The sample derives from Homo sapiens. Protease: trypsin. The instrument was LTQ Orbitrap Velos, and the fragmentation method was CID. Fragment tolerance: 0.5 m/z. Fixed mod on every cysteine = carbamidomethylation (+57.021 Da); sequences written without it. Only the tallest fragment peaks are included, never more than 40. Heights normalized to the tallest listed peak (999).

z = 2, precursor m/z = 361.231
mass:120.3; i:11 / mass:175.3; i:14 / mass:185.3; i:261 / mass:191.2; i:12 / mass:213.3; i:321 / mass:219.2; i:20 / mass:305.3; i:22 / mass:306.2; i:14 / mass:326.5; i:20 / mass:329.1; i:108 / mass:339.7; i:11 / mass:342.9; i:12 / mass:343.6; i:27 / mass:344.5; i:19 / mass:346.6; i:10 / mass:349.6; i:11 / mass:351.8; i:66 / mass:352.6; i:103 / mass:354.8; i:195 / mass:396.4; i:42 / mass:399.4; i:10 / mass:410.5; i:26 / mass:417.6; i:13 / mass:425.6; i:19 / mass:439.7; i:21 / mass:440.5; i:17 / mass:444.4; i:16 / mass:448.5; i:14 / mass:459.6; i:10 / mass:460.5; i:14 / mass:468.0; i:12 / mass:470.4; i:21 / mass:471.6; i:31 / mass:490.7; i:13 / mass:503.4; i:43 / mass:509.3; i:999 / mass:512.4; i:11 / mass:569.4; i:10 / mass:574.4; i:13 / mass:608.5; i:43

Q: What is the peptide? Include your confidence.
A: VILGEGK[+6.0201]
Confidence: 0.90

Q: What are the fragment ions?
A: [(185.3, "a2"), (213.3, "b2"), (326.5, "b3"), (352.6, "parent-18^2+"), (396.4, "y4"), (509.3, "y5")]

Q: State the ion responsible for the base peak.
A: m/z 509.3 represents y5, namely the last 5 residues (LGEGK), charge 1+.

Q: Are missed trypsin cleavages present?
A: None were missed.

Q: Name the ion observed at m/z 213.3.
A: You are looking at b2 at m/z 213.3, which corresponds to the first 2 residues (VI), charge 1+.